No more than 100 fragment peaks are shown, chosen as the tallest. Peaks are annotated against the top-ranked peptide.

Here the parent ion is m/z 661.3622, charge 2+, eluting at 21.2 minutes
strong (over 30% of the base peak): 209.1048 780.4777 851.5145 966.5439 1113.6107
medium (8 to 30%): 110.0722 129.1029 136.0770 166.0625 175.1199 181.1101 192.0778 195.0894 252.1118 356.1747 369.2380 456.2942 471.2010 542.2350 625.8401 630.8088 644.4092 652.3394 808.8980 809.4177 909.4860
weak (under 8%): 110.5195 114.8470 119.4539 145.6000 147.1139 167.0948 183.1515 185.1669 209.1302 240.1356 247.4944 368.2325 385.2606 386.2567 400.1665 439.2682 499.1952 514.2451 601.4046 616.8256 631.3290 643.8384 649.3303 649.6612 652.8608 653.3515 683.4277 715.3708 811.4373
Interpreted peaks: 209.1048 (b2), 780.4777 (y8), 1113.6107 (y11), 966.5439 (y10), 851.5145 (y9), 471.2010 (b4), 175.1199 (y1), 542.2350 (b5), 356.1747 (b3), 181.1101 (a2), 625.8401 (y12^2), 456.2942 (y4), 110.0722 (H immonium), 514.2451 (a5), 439.2682 (y4-NH3), 683.4277 (y7), 400.1665 (int(HFD)), 240.1356 (int(APA))
Best hit: AHFDAPAGVPAIR
Estimated probability: 90%
Formula: C60H92N18O16
Calculated mass: 1320.6939 Da
Precursor mass error: +12.1 ppm
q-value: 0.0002
Protein match: Short-chain dehydrogenase (C3Y92_01135, A0A4P6HGP2)
Protein positions: 149-161
Neutral mass: 1320.710 Da
Stretches of unproven order: A7-V9, P10-I12

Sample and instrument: The sample: material: cells; genotype: wild type; treatment: electron donor: ethanol; dose: 20 mM; medium: sulfate basal medium with cobalt and vitamin B12; time: mid-exponential phase. Enzyme used for proteolysis: trypsin. Spectra were acquired by HCD fragmentation; the instrument was Orbitrap Exploris 480.